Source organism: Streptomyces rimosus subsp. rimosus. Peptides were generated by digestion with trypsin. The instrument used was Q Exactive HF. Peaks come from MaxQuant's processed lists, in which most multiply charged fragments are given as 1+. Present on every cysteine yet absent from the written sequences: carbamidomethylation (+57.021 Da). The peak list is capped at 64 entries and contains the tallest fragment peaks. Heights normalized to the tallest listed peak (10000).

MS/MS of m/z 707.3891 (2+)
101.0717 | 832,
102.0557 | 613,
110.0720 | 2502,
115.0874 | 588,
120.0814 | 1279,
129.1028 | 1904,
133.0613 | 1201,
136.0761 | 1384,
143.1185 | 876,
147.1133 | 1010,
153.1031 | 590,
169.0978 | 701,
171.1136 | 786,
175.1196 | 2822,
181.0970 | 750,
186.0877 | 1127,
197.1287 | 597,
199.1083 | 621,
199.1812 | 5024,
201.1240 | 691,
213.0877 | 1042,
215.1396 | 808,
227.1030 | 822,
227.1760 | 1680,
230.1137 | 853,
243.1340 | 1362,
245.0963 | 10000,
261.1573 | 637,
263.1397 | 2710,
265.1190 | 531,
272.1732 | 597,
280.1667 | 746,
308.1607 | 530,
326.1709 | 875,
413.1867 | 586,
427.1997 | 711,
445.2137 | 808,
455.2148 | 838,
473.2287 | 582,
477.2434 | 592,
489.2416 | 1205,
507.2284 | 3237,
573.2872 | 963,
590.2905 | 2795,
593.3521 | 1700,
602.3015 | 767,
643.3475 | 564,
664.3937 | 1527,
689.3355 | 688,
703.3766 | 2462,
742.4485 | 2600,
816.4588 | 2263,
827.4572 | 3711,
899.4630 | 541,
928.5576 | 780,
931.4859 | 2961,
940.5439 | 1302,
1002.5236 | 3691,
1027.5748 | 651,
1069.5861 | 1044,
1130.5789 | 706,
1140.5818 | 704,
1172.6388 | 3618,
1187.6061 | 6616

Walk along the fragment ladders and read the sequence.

A precursor at m/z 707.3891 with charge 2+ means a neutral mass of 1412.764 Da.

y series from the C-terminal end, starting value H2O + H+ (19.018):
y1 175.1196: +156.1018 = R
y(n) 489.2416: +314.1220 = possibly Q + W
y(n) 590.2905: +101.0489 = T
y(n) 703.3766: +113.0861 = L/I
y(n) 816.4588: +113.0822 = L/I
y(n) 931.4859: +115.0271 = D
y(n) 1002.5236: +71.0377 = A
y(n) 1130.5789: +128.0553 = Q
y(n) 1187.6061: +57.0272 = G
Subtract the last y ion from the whole peptide (MH+): 226.16 = tentatively L/I + L/I

That gives <gap 226.16>GQADLLT<gap 314.1220>R; these steps do not settle the rest. L = Leu or Ile.

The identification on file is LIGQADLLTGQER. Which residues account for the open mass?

LI weighs 226.168, for the gap of 226.16.
GQE weighs 314.123, for the gap of 314.1220.
Its calculated mass is 1412.762 Da, and the precursor gives 1412.764.

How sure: almost certain
Assigned peaks: 1187.61 = y11, 199.18 = a2, 1002.52 = y9, 931.49 = y8, 175.12 = y1, 590.29 = y5, 703.38 = y6, 816.46 = y7, 227.18 = b2, 489.24 = y4, 101.07 = Imm-Q, 1130.58 = y10, 102.06 = Imm-E